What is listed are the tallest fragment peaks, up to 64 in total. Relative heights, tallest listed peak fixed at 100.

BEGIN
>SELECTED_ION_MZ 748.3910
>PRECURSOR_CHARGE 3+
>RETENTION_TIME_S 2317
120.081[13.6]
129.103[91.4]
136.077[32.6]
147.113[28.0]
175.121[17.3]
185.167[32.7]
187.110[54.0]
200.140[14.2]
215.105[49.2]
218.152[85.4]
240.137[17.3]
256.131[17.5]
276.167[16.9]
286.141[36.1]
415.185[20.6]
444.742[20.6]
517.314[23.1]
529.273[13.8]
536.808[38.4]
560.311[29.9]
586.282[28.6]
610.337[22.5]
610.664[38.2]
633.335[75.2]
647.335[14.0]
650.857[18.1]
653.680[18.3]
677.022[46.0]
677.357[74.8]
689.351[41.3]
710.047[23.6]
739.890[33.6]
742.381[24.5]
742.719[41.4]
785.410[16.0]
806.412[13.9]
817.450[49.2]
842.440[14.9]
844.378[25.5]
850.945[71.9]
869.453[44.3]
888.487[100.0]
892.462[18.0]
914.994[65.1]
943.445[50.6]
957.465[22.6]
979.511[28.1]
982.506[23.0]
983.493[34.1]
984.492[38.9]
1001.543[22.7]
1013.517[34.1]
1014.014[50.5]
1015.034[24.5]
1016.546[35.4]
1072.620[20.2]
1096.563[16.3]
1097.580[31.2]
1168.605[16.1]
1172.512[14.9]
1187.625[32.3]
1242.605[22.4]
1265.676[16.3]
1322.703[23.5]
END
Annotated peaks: y1 = 147.113 | y2 = 218.152 | y6 = 560.311 | y7 = 689.351 | y8 = 817.450 | y9 = 888.487 | y9 2+ = 444.742 | y11 = 1072.620 | y11 2+ = 536.808 | y12 = 1187.625 | y13 2+ = 650.857 | y17 2+ = 850.945 | y18 2+ = 914.994 | y19 2+ = 979.511 | y20 2+ = 1015.034 | y20 3+ = 677.022 | y21 3+ = 710.047 | b2 = 215.105 | b3 = 286.141 | b4 = 415.185 | b8 = 844.378 | b9 = 943.445 | b11 2+ = 586.282 | b12 = 1242.605 | b16 2+ = 842.440 | b20 2+ = 1013.517 | y1-H2O = 129.103 | y2-H2O = 200.140 | a2 = 187.110 | p-H2O 3+ = 742.381 | p-NH3 3+ = 742.719 | y20 3+ M+1 = 677.357 | b20 2+ M+1 = 1014.014
Peptide: DVAEKGDEVLDAIAKEVGADAK
Confidence: 99%
PTMs: none
Molecular formula: C95H159N25O37
Theoretical neutral mass: 2242.1329 Da
Error: +8.2 ppm
Share of listed intensity explained: 64%
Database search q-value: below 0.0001
Order not shown by the fragments: G6-E8, V17-D20

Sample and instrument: Sample conditions: material: cells; genotype: wild type; treatment: electron donor: ethanol; dose: 20 mM; medium: sulfate basal medium with cobalt and vitamin B12; time: mid-exponential phase. The digesting enzyme was trypsin. Setup: Orbitrap Exploris 480, HCD.